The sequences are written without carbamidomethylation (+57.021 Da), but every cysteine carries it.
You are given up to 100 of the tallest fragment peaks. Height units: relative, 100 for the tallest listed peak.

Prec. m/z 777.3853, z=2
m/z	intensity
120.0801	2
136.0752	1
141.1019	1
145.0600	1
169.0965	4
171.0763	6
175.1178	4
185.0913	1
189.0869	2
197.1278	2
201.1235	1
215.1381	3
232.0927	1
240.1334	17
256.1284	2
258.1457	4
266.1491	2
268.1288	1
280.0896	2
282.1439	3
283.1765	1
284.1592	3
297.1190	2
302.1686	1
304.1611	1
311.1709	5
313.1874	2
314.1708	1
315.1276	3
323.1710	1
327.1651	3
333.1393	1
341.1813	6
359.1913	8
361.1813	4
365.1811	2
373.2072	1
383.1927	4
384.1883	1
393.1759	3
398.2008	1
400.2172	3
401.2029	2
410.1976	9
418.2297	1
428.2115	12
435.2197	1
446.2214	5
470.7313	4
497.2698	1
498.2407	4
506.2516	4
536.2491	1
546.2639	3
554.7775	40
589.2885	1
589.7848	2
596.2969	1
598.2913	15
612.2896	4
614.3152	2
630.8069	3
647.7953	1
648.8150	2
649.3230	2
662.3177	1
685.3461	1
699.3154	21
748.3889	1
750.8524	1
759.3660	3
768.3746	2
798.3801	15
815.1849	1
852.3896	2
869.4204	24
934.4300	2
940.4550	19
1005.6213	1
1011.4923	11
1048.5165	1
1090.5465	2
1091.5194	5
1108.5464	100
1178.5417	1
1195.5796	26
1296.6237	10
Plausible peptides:
- GSLTSPAAAVSNHGER: 0.99
Modifications: none
Monoisotopic mass: 1552.7594 Da
Explained intensity: 86%
Cleavages seen: 14 of 15
Fragment annotation:
* 141.1019 = internal PA-CO
* 145.0600 = b2+
* 169.0965 = internal PA
* 171.0763 = internal TS-H2O
* 175.1178 = y1+
* 185.0913 = internal SP
* 189.0869 = internal TS
* 197.1278 = internal LT-H2O
* 201.1235 = internal SL
* 215.1381 = internal LT
* 240.1334 = b3-H2O+
* 256.1284 = internal SPA
* 258.1457 = b3+
* 284.1592 = internal SLT-H2O
* 302.1686 = internal SLT
* 304.1611 = y2+
* 311.1709 = internal PAAA
* 313.1874 = internal AAAV
* 327.1651 = internal SPAA
* 341.1813 = b4-H2O+
* 359.1913 = b4+
* 361.1813 = y3+
* 418.2297 = a5+
* 428.2115 = b5-H2O+
* 446.2214 = b5+
* 470.7313 = y9++
* 497.2698 = internal PAAAVS
* 498.2407 = y4+
* 506.2516 = y10++
* 546.2639 = y11-NH3++
* 554.7775 = y11++
* 589.2885 = y12-H2O++
* 589.7848 = y12-NH3++
* 596.2969 = b7-H2O+
* 598.2913 = y12++
* 612.2896 = y5+
* 614.3152 = b7+
* 648.8150 = y13++
* 685.3461 = b8+
* 699.3154 = y6+
* 768.3746 = precursor-H2O++
* 798.3801 = y7+
* 852.3896 = y8-NH3+
* 869.4204 = y8+
* 940.4550 = y9+
* 1011.4923 = y10+
* 1090.5465 = y11-H2O+
* 1091.5194 = y11-NH3+
* 1108.5464 = y11+
* 1178.5417 = y12-NH3+
* 1195.5796 = y12+
* 1296.6237 = y13+

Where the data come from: Sample conditions: run type: standard. Fragmentation mode: HCD. Source: synthetic peptides.